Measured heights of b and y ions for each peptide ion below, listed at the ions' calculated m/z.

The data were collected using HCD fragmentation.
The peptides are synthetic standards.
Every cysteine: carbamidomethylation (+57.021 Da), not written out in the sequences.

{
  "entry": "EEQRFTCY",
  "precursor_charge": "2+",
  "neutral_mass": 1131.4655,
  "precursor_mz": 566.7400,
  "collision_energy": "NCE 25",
  "ms2": [[182.081, 88, "y1"], [259.092, 12, "b2"], [342.112, 100, "y2"], [396.188, 6, "b6++"], [437.697, 5, "y6++"], [443.159, 11, "y3"], [476.203, 12, "b7++"], [543.252, 15, "b4"], [690.321, 17, "b5"], [746.329, 25, "y5"], [791.368, 56, "b6"], [874.388, 45, "y6"], [951.399, 37, "b7"]]
}

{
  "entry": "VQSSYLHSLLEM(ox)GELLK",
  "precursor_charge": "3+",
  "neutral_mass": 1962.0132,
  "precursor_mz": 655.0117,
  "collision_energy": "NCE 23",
  "ms2": [[147.113, 2, "y1"], [228.134, 27, "b2"], [315.166, 2, "b3"], [408.206, 1, "b7++"], [508.264, 2, "b9++"], [643.345, 7, "y11++"], [699.887, 1, "y12++"], [706.380, 2, "y6"], [781.418, 3, "y13++"], [824.934, 8, "y14++"], [835.423, 3, "y7"], [868.450, 100, "y15++"], [932.480, 9, "y16++"], [948.507, 3, "y8"], [1148.623, 2, "y10"]]
}

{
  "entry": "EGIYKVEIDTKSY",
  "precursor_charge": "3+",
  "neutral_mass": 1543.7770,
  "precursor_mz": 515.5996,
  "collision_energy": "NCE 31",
  "ms2": [[182.081, 34, "y1"], [187.071, 13, "b2"], [199.108, 1, "y3++"], [269.113, 28, "y2"], [300.155, 4, "b3"], [307.145, 6, "y5++"], [363.687, 6, "y6++"], [397.208, 33, "y3"], [463.219, 2, "b4"], [498.256, 63, "y4"], [524.271, 3, "b9++"], [541.790, 56, "y9++"], [591.314, 2, "b5"], [613.283, 100, "y5"], [623.322, 52, "y10++"], [679.864, 6, "y11++"], [690.382, 8, "b6"], [708.374, 15, "y12++"], [726.367, 34, "y6"], [819.425, 6, "b7"], [855.409, 16, "y7"], [954.478, 18, "y8"], [1082.573, 1, "y9"]]
}

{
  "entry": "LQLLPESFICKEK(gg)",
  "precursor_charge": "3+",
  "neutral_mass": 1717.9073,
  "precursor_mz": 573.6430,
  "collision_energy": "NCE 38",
  "ms2": [[242.150, 100, "b2"], [261.156, 18, "y1"], [355.234, 65, "b3"], [390.198, 14, "y2"], [396.208, 2, "y5++"], [468.318, 15, "b4"], [518.293, 30, "y3"], [626.306, 20, "y9++"], [678.324, 84, "y4"], [694.413, 3, "b6"], [781.445, 4, "b7"], [791.408, 32, "y5"], [938.476, 9, "y6"], [1025.508, 27, "y7"], [1154.551, 9, "y8"], [1251.604, 13, "y9"]]
}

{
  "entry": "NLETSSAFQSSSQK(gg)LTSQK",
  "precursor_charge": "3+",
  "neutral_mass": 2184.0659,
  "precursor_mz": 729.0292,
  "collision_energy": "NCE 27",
  "ms2": [[147.113, 16, "y1"], [228.134, 73, "b2"], [275.171, 8, "y2"], [357.177, 35, "b3"], [362.203, 31, "y3"], [463.251, 28, "y4"], [576.335, 23, "y5"], [604.318, 5, "y10++"], [632.289, 4, "b6"], [668.347, 12, "y11++"], [741.881, 26, "y12++"], [777.400, 17, "y13++"], [818.473, 19, "y6"], [820.916, 26, "y14++"], [864.432, 38, "y15++"], [914.955, 74, "y16++"], [946.532, 10, "y7"], [979.477, 100, "y17++"], [1019.987, 11, "b18++"], [1033.564, 17, "y8"], [1120.596, 29, "y9"], [1207.628, 56, "y10"], [1335.686, 28, "y11"], [1482.755, 8, "y12"]]
}

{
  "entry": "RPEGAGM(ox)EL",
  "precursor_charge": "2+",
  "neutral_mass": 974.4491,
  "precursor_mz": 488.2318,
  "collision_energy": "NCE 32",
  "ms2": [[132.102, 26, "y1"], [254.161, 13, "b2"], [256.135, 1, "b5++"], [261.145, 4, "y2"], [284.646, 9, "b6++"], [358.163, 19, "b7++"], [383.204, 11, "b3"], [408.180, 2, "y3"], [422.685, 7, "b8++"], [440.225, 5, "b4"], [511.262, 22, "b5"], [568.284, 100, "b6"], [715.319, 70, "b7"], [844.362, 51, "b8"]]
}

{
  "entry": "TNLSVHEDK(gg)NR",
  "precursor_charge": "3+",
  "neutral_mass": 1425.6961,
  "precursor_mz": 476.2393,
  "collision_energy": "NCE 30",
  "ms2": [[175.119, 5, "y1"], [216.098, 47, "b2"], [266.154, 4, "y3++"], [289.162, 6, "y2"], [329.182, 2, "b3"], [456.718, 100, "y6++"], [506.252, 32, "y7++"], [531.300, 13, "y3"], [549.768, 65, "y8++"], [606.310, 98, "y9++"], [626.799, 5, "b10++"], [646.327, 35, "y4"], [663.331, 39, "y10++"], [775.369, 47, "y5"], [912.428, 31, "y6"], [1011.497, 4, "y7"], [1098.529, 7, "y8"]]
}

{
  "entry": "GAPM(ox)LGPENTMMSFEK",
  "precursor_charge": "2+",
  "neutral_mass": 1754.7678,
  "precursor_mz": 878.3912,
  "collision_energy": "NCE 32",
  "ms2": [[129.066, 1, "b2"], [147.113, 8, "y1"], [226.119, 8, "b3"], [276.155, 9, "y2"], [373.154, 13, "b4"], [423.224, 10, "y3"], [486.238, 10, "b5"], [510.256, 26, "y4"], [543.260, 7, "b6"], [607.265, 7, "y10++"], [635.776, 5, "y11++"], [641.296, 27, "y5"], [692.318, 5, "y12++"], [765.836, 3, "y13++"], [772.337, 12, "y6"], [814.362, 68, "y14++"], [873.384, 13, "y7"], [987.427, 19, "y8"], [1116.470, 4, "y9"], [1213.523, 61, "y10"], [1270.544, 100, "y11"], [1383.628, 49, "y12"], [1530.664, 4, "y13"]]
}

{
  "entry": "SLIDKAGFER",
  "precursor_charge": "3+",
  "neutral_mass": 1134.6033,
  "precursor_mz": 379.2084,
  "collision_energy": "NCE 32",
  "ms2": [[175.119, 18, "y1"], [201.123, 21, "b2"], [226.119, 20, "y3++"], [304.162, 4, "y2"], [354.195, 25, "y6++"], [411.709, 21, "y7++"], [451.230, 5, "y3"], [468.251, 10, "y8++"], [508.251, 56, "y4"], [579.289, 100, "y5"], [707.383, 25, "y6"], [822.410, 27, "y7"]]
}

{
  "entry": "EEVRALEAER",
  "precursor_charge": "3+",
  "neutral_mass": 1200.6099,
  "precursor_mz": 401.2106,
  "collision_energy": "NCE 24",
  "ms2": [[175.119, 12, "y1"], [188.103, 3, "y3++"], [259.092, 2, "b2"], [304.162, 9, "y2"], [375.199, 50, "y3"], [422.735, 34, "y7++"], [472.270, 39, "y8++"], [504.241, 100, "y4"], [536.791, 9, "y9++"], [585.299, 1, "b5"], [617.325, 6, "y5"], [688.362, 4, "y6"]]
}

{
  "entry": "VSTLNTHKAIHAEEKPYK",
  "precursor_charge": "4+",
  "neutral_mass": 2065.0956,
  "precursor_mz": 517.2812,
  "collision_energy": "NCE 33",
  "ms2": [[147.113, 39, "y1"], [187.108, 23, "b2"], [310.176, 10, "y2"], [407.229, 45, "y3"], [432.727, 6, "y7++"], [501.256, 26, "y8++"], [511.267, 6, "b14+++"], [535.324, 6, "y4"], [555.962, 13, "y14+++"], [557.798, 6, "y9++"], [593.317, 6, "y10++"], [593.656, 32, "y15+++"], [627.339, 68, "y16+++"], [656.350, 100, "y17+++"], [657.364, 35, "y11++"], [664.366, 10, "y5"], [725.894, 26, "y12++"], [766.397, 3, "b14++"], [776.418, 29, "y13++"], [793.409, 23, "y6"], [833.439, 45, "y14++"], [864.446, 29, "y7"], [881.484, 6, "b8"], [889.981, 16, "y15++"], [1001.505, 16, "y8"], [1185.626, 6, "y10"]]
}

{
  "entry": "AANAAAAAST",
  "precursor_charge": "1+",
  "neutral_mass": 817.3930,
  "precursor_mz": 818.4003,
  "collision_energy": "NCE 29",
  "ms2": [[143.081, 5, "b2"], [257.124, 30, "b3"], [328.162, 60, "b4"], [399.199, 75, "b5"], [420.209, 8, "y5"], [470.236, 100, "b6"], [541.273, 98, "b7"], [612.310, 65, "b8"], [699.342, 22, "b9"]]
}

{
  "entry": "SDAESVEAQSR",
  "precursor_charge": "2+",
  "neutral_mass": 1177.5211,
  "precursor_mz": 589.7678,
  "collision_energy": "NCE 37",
  "ms2": [[175.119, 11, "y1"], [203.066, 64, "b2"], [262.151, 12, "y2"], [274.103, 33, "b3"], [390.210, 9, "y3"], [403.146, 6, "b4"], [461.247, 39, "y4"], [490.178, 2, "b5"], [590.289, 72, "y5"], [689.358, 40, "y6"], [776.390, 100, "y7"], [905.432, 32, "y8"], [976.469, 18, "y9"], [1091.496, 2, "y10"]]
}

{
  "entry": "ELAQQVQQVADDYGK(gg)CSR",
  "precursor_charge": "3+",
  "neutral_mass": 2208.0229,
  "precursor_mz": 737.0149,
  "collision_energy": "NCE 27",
  "ms2": [[175.119, 8, "y1"], [243.134, 44, "b2"], [262.151, 11, "y2"], [314.171, 12, "b3"], [332.663, 3, "y4++"], [361.174, 9, "y5++"], [422.182, 38, "y3"], [442.230, 10, "b4"], [442.706, 20, "y6++"], [500.219, 12, "y7++"], [557.733, 17, "y8++"], [570.288, 16, "b5"], [593.251, 38, "y9++"], [642.786, 19, "y10++"], [664.320, 16, "y4"], [669.357, 17, "b6"], [706.815, 22, "y11++"], [721.341, 76, "y5"], [770.844, 33, "y12++"], [797.415, 9, "b7"], [820.378, 45, "y13++"], [884.404, 84, "y6"], [925.474, 16, "b8"], [948.437, 13, "y15++"], [983.955, 29, "y16++"], [999.431, 36, "y7"], [1024.542, 5, "b9"], [1095.579, 2, "b10"], [1114.458, 62, "y8"], [1185.495, 100, "y9"], [1284.564, 33, "y10"], [1325.633, 2, "b12"], [1412.622, 15, "y11"], [1540.681, 9, "y12"], [1639.749, 3, "y13"]]
}